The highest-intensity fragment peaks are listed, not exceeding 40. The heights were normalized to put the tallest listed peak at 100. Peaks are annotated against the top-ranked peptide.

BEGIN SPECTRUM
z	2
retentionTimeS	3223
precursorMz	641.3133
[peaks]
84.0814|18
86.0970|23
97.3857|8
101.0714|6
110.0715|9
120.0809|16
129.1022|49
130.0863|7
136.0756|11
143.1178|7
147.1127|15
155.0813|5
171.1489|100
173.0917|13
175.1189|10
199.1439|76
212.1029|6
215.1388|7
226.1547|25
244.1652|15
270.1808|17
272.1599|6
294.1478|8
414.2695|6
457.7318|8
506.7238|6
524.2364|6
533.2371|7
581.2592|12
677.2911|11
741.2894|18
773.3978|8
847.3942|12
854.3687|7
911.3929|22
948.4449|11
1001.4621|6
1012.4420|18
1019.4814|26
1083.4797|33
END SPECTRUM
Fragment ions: {"147.1127": "y1 +K", "294.1478": "y2 +M[Oxidation]", "524.2364": "y4 +TE", "581.2592": "y5 +G", "741.2894": "y6 +C[Carbamidomethyl]", "854.3687": "y7 +L", "911.3929": "y8 +G", "1012.4420": "y9 +T", "506.7238": "y9++", "1083.4797": "y10 +A", "199.1439": "b2 +VV", "270.1808": "b3 +A", "129.1022": "y1-H2O", "130.0863": "y1-NH3", "677.2911": "y6-CH4SO", "847.3942": "y8-CH4SO", "948.4449": "y9-CH4SO", "1019.4814": "y10-CH4SO", "533.2371": "y10-H2O++", "171.1489": "a2", "155.0813": "int AT-H2O", "173.0917": "int AT", "272.1599": "int VAT", "84.0814": "imm(K-NH3)", "86.0970": "imm(L/I)"}
ID: VVATGLC[Carbamidomethyl]GTEM[Oxidation]K
Estimated confidence: 0.99
Modifications: carbamidomethylation on C7 and oxidation on M11; Theoretical neutral mass: 1280.6105 Da; Error: +1.2 ppm; Cleavages seen: 9 of 11; Source protein: Alcohol dehydrogenase 6 (ADH6, P28332); Location: 41-52; Species: Homo sapiens; Measured neutral mass: 1280.612 Da

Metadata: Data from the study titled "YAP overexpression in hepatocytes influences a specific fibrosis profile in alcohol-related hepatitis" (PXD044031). Source species: Homo sapiens. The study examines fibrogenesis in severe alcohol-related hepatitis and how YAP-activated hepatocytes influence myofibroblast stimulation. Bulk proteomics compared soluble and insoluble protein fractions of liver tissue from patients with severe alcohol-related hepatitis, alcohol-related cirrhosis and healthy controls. The sample: material: liver tissue; extract: insoluble fraction (RIPA pellet re-extraction). The digesting enzyme was trypsin. The measurements used Q Exactive Plus as the mass spectrometer and HCD for fragmentation.